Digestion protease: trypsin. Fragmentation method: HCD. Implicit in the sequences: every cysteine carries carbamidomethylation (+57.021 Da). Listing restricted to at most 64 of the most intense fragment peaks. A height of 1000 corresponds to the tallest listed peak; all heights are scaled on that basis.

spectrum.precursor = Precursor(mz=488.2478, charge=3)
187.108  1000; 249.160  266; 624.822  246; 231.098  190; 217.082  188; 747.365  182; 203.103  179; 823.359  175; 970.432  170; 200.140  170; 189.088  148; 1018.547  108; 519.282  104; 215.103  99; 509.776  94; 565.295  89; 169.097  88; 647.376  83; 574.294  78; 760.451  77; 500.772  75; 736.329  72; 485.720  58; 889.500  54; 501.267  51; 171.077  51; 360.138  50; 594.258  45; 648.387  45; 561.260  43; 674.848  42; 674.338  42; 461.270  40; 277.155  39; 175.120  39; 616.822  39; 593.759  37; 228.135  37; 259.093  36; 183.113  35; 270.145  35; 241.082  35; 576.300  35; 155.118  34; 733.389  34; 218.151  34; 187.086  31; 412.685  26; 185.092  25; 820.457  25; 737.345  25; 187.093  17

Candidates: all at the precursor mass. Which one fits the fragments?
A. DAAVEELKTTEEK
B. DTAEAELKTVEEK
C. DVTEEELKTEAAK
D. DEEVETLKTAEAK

Candidate C. Matching b and y ions: 1 for A, 2 for B, 10 for C and 4 for D.

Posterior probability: 99%
Peak labels: 187.108: a_2, 200.140: y_2-H2O, 203.103: int(TE-CO), 215.103: b_2, 218.151: y_2, 231.098: int(TE), 241.082: int(EE-H2O), 259.093: int(EE), 500.772: y_9-H2O++, 501.267: y_5-H2O, 509.776: y_9++, 519.282: y_5, 565.295: y_10-H2O++, 574.294: y_10++, 624.822: y_11++, 647.376: y_6, 760.451: y_7, 889.500: y_8, 1018.547: y_9
Probable co-eluting peptide: YISEFSCDEGKK/3 at m/z 488.22, with 277.155: b_2, 461.270: y_4, 576.300: y_5, 736.329: y_6, 823.359: y_7, 970.432: y_8